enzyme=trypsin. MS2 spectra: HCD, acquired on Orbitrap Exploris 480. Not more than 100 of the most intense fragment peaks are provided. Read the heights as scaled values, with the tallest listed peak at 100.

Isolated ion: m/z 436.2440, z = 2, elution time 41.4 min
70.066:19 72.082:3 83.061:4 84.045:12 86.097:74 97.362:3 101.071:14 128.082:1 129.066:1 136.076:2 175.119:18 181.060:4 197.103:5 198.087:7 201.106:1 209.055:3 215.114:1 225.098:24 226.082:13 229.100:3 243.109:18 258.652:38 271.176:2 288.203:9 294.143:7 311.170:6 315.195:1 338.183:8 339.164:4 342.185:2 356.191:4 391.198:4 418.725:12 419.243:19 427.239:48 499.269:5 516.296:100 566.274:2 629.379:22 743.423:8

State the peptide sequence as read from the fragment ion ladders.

In neutral form, the 2+ precursor at m/z 436.2440 has a mass of 870.473 Da.

For the y series, read from the C-terminus and start from water plus a proton (19.018):
y1 175.119: +156.101 = R
y2 288.203: +113.084 = L/I
y3 419.243: +131.040 = M
y4 516.296: +97.053 = P
y5 629.379: +113.083 = L/I
y6 743.423: +114.044 = N
Mass difference, last y ion to MH+: 128.06 = Q

We read the b series from the N-terminus, starting from a proton (1.007):
b2 243.109: +242.102 = tentatively N + Q, order unknown
b3 356.191: +113.082 = L/I

The peptide that matches is QNLPMLR, with a calculated mass of 870.475 Da. These steps cannot tell L from I.

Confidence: 99%
Peak annotations: 516.30: y4+, 86.10: Imm-L/I, 427.24: precursor-H2O++, 258.65: y4++, 225.10: b2-H2O+, 629.38: y5+, 70.07: Imm-P, 419.24: y3+, 175.12: y1+, 243.11: b2+, 101.07: a1+, 226.08: b2-NH3+, 84.05: Imm-Q-NH3, 288.20: y2+, 338.18: b3-H2O+, 743.42: y6+, 499.27: y4-NH3+, 356.19: b3+, 339.16: b3-NH3+, 229.10: int(PM), 566.27: b5-H2O+, 342.19: int(LPM), 271.18: y2-NH3+, 201.11: int(PM-CO), 315.20: y5++, 215.11: a2+